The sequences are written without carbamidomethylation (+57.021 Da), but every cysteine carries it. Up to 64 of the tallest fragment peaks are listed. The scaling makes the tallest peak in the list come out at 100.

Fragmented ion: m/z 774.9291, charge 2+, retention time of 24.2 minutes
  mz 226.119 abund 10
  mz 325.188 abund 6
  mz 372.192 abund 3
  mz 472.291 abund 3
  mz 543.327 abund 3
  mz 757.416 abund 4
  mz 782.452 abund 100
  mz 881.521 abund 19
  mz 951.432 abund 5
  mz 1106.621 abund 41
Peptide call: (pyro)-QFLAPQVPAAAPLSR, probability 90%
Chemical formula: C72H113N19O19
Matched intensity: 96%
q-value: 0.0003
Source protein: Uncharacterized protein (BN1205_003070, B6KH95)
Position in protein: 1749-1763
Taxon: Toxoplasma gondii
Precursor neutral mass: 1547.844 Da
Explained peaks: {"y4": 472.291, "y5": 543.327, "y8": 782.452, "y9": 881.521, "y11": 1106.621, "b3": 372.192, "internal-PQ": 226.119, "internal-PQV": 325.188}

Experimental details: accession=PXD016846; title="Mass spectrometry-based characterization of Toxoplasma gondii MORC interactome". The study covers Toxoplasma gondii RH and Toxoplasma gondii PRU. Digested with trypsin.